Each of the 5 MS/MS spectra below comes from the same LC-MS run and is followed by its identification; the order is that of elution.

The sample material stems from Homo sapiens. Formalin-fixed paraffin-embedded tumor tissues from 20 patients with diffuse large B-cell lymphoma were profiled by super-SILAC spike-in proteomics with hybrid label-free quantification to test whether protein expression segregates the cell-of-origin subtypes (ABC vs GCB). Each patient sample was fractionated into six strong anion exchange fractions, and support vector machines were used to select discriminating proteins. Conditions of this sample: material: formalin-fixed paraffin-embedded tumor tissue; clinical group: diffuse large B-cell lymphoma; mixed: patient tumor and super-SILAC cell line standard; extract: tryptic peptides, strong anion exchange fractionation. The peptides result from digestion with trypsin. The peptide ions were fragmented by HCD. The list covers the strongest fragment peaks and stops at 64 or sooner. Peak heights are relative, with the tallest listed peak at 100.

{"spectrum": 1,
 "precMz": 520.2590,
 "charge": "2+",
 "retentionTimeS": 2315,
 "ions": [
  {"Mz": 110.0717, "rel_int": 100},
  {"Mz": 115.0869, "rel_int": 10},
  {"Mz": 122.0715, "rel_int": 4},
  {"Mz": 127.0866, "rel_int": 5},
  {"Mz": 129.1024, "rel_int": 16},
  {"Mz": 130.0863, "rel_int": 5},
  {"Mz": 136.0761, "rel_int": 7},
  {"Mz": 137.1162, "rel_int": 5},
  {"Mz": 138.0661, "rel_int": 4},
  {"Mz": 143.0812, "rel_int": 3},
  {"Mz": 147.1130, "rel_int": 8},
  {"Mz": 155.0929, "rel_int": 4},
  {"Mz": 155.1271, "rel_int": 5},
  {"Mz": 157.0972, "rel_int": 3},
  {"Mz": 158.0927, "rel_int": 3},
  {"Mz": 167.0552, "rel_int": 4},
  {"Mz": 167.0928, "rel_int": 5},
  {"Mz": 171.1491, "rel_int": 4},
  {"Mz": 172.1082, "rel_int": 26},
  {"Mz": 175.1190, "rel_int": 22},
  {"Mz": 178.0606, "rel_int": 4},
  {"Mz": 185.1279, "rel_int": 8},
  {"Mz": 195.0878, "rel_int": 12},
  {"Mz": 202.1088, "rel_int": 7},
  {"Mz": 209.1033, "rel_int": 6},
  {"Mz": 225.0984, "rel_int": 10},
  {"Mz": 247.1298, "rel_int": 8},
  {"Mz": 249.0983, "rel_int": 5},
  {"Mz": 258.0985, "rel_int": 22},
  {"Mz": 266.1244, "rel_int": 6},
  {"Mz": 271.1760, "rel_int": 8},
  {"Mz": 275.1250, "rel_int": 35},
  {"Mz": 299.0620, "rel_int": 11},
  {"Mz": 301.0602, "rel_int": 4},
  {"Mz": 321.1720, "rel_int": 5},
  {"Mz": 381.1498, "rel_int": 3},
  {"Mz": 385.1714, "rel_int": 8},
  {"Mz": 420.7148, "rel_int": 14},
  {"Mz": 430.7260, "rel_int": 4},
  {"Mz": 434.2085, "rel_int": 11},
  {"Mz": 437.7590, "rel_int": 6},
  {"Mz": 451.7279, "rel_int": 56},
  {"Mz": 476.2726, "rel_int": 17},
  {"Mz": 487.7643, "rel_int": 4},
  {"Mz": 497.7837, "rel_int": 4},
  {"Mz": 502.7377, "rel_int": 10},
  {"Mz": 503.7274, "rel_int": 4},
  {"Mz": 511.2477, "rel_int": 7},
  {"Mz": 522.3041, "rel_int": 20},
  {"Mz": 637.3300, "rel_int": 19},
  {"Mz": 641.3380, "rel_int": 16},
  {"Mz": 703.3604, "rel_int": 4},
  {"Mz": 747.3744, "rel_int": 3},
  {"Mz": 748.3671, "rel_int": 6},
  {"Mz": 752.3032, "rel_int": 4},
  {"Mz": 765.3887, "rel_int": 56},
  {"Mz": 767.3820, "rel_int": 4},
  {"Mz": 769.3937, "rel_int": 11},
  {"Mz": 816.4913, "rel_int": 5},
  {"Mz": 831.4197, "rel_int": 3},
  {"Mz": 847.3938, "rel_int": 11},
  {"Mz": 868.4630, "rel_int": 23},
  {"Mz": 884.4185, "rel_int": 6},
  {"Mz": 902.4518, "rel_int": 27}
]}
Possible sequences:
  HHQDAYIR 99%
Molecular formula: C45H66N16O13; Protein: Engulfment and cell motility protein 1 (ELMO1, Q92556); Location: 390-397
Peak annotations: {"y1": 175.1190, "y4": 522.3041, "y5": 637.3300, "y6": 765.3887, "y7": 902.4518, "y7²⁺": 451.7279, "b2": 275.1250, "y1-NH3": 158.0927, "y2-NH3": 271.1760, "y6-H2O": 747.3744, "y6-NH3": 748.3671, "b3-H2O": 385.1714, "a2": 247.1298, "precursor-H2O²⁺": 511.2477, "int HQ": 266.1244, "int HQD": 381.1498, "imm(H)": 110.0717, "imm(Y)": 136.0761}

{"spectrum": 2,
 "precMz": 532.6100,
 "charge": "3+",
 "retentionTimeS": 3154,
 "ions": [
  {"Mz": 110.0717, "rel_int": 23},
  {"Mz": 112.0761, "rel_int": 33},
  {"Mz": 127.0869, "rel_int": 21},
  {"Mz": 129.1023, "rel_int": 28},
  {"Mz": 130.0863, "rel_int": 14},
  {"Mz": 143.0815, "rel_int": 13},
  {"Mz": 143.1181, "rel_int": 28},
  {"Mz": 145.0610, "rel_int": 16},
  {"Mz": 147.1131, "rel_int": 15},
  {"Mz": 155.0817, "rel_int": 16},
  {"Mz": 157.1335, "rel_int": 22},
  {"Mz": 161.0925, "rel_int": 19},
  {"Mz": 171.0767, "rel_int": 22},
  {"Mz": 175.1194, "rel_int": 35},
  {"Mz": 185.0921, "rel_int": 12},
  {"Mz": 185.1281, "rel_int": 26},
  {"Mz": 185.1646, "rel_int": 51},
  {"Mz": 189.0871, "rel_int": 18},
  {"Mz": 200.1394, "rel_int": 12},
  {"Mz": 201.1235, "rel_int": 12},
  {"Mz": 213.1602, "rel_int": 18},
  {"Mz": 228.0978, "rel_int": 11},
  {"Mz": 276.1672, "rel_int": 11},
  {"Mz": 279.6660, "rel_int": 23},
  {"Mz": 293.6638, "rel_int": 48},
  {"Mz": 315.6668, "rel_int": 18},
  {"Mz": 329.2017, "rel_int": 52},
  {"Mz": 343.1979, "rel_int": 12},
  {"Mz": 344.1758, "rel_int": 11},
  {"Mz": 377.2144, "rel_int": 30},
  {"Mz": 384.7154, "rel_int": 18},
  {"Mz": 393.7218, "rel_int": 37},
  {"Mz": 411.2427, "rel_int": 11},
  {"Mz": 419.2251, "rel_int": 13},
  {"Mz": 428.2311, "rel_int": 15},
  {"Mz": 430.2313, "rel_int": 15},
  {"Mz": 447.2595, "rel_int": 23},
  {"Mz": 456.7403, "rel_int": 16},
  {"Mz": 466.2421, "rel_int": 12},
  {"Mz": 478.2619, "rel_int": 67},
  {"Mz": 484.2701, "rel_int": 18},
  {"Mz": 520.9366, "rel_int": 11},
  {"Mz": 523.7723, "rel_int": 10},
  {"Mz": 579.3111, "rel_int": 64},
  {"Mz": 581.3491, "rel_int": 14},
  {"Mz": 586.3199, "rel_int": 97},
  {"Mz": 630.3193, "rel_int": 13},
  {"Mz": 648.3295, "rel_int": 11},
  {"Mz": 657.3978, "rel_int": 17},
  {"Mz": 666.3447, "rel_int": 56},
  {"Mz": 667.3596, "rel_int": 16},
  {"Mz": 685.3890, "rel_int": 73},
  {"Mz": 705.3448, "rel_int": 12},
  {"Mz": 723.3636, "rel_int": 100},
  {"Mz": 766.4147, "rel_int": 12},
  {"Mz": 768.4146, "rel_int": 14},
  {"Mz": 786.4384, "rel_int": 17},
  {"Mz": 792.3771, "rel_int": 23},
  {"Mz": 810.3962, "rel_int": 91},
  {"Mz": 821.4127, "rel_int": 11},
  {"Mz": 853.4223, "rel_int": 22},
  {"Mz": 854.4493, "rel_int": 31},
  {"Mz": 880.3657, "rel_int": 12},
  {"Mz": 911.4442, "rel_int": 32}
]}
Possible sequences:
  [Acetyl]-TGKEKVTSGSTTTTR 90%
Molecular formula: C64H114N20O27; Protein: Fibrinogen alpha chain (FGA, P02671); Location: 444-458
Peak annotations: {"y1": 175.1194, "y2": 276.1672, "y3": 377.2144, "y4": 478.2619, "y5": 579.3111, "y6": 666.3447, "y7": 723.3636, "y8": 810.3962, "y9": 911.4442, "b5": 586.3199, "b5²⁺": 293.6638, "b6": 685.3890, "b6²⁺": 343.1979, "b7": 786.4384, "b7²⁺": 393.7218, "y6-H2O": 648.3295, "b7-H2O²⁺": 384.7154, "b8-H2O²⁺": 428.2311, "b9-H2O²⁺": 456.7403, "a6": 657.3978, "int SG": 145.0610, "int TS-CO": 161.0925, "int TS-H2O": 171.0767, "int TS": 189.0871, "int VT": 201.1235}

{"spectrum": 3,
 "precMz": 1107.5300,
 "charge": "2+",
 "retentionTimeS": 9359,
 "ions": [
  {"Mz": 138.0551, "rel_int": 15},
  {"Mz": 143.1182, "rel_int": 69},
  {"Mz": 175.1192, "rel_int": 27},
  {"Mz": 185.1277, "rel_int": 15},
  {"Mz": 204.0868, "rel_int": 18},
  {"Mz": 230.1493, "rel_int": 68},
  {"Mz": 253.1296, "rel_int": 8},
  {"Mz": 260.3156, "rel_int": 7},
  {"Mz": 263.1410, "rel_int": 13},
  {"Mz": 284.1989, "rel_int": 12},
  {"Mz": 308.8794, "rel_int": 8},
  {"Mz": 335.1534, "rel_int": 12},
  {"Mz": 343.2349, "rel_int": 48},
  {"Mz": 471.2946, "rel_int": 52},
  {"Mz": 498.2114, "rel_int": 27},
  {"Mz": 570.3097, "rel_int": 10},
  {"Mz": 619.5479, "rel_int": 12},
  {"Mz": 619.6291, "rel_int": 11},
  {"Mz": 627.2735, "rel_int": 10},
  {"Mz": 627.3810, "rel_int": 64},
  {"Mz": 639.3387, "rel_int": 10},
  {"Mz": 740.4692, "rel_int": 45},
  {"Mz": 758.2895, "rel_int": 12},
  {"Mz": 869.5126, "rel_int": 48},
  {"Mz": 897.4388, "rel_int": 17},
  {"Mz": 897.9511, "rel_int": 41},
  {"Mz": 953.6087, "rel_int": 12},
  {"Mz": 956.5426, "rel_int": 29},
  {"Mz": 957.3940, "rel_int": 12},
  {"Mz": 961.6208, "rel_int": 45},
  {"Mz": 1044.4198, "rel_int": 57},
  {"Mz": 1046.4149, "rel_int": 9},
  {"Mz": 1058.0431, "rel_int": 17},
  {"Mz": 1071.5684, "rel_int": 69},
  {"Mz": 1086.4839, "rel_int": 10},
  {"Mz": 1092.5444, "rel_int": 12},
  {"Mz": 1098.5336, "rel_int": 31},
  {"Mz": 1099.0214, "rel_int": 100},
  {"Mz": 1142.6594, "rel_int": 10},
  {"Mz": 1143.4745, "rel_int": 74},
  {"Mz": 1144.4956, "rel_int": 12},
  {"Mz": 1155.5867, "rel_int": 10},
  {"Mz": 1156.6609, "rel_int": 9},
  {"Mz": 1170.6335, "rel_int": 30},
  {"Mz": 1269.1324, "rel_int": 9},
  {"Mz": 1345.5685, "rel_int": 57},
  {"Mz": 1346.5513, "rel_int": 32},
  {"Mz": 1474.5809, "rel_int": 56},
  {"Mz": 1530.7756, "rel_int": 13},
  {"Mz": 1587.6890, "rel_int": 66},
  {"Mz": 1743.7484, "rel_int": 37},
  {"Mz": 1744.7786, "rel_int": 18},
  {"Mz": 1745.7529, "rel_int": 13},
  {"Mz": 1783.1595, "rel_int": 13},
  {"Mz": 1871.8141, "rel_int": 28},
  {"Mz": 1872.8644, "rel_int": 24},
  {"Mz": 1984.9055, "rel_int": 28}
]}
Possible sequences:
  [Acetyl]-SKIQKLESDVSAQMEYC[Carbamidomethyl]R 95%
Molecular formula: C92H152N26O33S2; Protein: Fibrinogen beta chain (FGB, P02675); Location: 207-224
Peak annotations: {"y1": 175.1192, "y2": 335.1534, "y3": 498.2114, "y5": 758.2895, "y7": 957.3940, "y8": 1044.4198, "y9": 1143.4745, "y11": 1345.5685, "y12": 1474.5809, "y13": 1587.6890, "b5": 627.3810, "b6": 740.4692, "b7": 869.5126, "b8": 956.5426, "b9": 1071.5684, "b10": 1170.6335, "a2": 230.1493, "a3": 343.2349, "precursor-H2O²⁺": 1098.5336, "precursor-NH3²⁺": 1099.0214}

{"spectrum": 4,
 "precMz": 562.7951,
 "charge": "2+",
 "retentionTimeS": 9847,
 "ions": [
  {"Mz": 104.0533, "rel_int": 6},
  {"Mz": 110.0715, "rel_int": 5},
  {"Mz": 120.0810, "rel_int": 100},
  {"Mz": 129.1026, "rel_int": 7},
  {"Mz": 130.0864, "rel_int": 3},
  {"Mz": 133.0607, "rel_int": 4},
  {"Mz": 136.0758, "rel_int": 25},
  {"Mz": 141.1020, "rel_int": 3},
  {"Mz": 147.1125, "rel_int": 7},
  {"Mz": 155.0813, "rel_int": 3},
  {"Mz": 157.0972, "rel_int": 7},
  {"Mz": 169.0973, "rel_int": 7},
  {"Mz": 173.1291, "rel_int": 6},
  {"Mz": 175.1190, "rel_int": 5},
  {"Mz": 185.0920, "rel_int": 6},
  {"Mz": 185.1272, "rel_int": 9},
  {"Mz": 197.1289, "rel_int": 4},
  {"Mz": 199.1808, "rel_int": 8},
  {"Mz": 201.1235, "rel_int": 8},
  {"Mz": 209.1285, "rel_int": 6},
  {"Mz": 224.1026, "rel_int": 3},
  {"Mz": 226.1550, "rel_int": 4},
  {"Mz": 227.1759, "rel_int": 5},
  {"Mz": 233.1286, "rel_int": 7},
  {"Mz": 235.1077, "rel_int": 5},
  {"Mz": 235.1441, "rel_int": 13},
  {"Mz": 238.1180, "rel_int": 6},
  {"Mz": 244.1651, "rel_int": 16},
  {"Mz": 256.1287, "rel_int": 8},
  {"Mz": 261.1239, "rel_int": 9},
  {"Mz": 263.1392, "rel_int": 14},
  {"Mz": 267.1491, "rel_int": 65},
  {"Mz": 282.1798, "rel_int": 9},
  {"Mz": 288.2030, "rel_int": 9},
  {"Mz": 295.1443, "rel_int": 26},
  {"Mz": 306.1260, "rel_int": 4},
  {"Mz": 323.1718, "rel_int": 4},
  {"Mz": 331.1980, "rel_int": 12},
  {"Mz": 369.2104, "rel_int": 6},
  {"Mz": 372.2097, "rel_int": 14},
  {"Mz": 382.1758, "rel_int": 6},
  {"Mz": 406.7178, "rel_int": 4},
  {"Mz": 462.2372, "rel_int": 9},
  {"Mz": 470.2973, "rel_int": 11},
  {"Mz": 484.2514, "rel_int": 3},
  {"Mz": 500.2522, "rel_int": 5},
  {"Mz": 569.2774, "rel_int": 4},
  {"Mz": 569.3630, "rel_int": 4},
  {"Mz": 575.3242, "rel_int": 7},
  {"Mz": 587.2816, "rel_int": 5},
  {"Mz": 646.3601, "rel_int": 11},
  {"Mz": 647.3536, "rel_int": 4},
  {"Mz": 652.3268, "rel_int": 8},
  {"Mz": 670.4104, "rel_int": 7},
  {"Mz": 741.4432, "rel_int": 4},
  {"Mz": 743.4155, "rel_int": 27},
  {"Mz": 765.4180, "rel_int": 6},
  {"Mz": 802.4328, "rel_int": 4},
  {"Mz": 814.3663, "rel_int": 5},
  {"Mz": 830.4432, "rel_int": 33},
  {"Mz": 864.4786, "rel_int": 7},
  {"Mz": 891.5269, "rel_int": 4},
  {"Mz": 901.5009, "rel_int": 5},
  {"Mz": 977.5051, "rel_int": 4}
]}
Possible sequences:
  FFSPAIMSPK 99%
Molecular formula: C54H81N11O13S
Peak annotations: {"y1": 147.1125, "y2": 244.1651, "y3": 331.1980, "y4": 462.2372, "y5": 575.3242, "y6": 646.3601, "y7": 743.4155, "y7²⁺": 372.2097, "y8": 830.4432, "y9": 977.5051, "b2": 295.1443, "b3": 382.1758, "y1-H2O": 129.1026, "y1-NH3": 130.0864, "y2-H2O": 226.1550, "y8-H2O²⁺": 406.7178, "a2": 267.1491, "int PA-CO": 141.1020, "int SP-CO": 157.0972, "int PA": 169.0973, "int SP": 185.0920, "int AI": 185.1272, "int FS": 235.1077, "int SPA-H2O": 238.1180, "int SPA": 256.1287, "int PAI": 282.1798, "int SPAI": 369.2104, "int PAIMS": 500.2522, "imm(M)": 104.0533, "imm(F)": 120.0810}

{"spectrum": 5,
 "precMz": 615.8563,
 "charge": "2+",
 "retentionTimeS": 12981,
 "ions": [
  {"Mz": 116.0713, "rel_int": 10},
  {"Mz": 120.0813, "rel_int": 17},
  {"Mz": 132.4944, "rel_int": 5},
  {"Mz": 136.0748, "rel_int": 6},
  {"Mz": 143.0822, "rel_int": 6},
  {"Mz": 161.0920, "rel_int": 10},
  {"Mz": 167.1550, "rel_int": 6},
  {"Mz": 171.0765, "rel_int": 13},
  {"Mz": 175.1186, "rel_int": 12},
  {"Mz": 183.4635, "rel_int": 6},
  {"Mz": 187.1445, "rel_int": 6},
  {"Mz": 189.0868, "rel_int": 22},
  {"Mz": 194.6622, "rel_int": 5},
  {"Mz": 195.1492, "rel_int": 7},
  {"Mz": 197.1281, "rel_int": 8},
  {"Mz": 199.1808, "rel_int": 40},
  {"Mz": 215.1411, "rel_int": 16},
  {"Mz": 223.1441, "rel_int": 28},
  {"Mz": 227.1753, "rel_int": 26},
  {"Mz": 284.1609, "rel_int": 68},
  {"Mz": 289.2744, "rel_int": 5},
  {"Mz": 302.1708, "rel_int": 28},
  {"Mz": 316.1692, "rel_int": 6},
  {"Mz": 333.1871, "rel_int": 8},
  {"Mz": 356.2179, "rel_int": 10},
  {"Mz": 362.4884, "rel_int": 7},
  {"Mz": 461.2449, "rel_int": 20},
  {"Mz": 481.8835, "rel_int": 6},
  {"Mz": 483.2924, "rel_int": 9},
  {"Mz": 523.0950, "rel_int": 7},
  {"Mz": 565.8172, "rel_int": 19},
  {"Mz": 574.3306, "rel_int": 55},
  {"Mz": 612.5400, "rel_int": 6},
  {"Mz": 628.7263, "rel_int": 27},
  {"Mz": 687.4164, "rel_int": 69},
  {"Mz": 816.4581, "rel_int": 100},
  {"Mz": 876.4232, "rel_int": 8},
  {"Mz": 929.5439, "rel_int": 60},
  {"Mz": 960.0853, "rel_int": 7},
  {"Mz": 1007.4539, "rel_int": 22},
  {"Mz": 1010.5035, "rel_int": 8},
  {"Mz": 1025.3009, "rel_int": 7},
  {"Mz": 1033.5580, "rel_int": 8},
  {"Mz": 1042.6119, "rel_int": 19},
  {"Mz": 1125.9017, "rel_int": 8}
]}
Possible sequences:
  STLLEILQTGR 99%
Molecular formula: C53H95N15O18; Protein: Leucine-rich repeat serine/threonine-protein kinase 1 (LRRK1, Q38SD2); Location: 652-662
Peak annotations: {"y1": 175.1186, "y3": 333.1871, "y4": 461.2449, "y5": 574.3306, "y6": 687.4164, "y7": 816.4581, "y8": 929.5439, "y9": 1042.6119, "b2": 189.0868, "b3": 302.1708, "b2-H2O": 171.0765, "b3-H2O": 284.1609, "a2": 161.0920, "int TL-CO": 187.1445, "int TL-H2O": 197.1281, "int LL-CO": 199.1808, "int TL": 215.1411, "int LL": 227.1753, "int LLE": 356.2179}